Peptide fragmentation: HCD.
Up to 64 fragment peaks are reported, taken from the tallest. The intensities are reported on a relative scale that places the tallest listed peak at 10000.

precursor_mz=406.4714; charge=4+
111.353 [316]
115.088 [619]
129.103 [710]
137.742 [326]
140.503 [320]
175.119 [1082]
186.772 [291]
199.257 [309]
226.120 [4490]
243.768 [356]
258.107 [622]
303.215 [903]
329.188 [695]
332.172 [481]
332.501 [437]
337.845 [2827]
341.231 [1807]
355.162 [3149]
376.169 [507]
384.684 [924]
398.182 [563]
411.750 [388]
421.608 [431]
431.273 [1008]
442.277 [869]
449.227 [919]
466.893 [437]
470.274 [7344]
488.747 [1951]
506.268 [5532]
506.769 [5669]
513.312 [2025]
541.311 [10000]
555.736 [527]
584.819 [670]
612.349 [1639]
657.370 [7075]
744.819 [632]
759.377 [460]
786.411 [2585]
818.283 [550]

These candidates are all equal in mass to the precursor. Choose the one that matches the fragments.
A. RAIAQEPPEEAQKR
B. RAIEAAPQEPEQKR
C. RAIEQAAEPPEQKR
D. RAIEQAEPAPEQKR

Chosen: B (RAIEAAPQEPEQKR).

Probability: 99%
Identified fragments:
mz,ion
175.119,y1
226.120,PQ internal
258.107,QE internal
303.215,y2
329.188,y5 2+
337.845,y8 3+
341.231,b3
355.162,PQE internal
431.273,y3
442.277,a4
449.227,y7-NH3 2+
470.274,b4
506.268,y8 2+
506.769,y8 2+ isotope
513.312,a5
541.311,b5
612.349,b6
657.370,y5
786.411,y6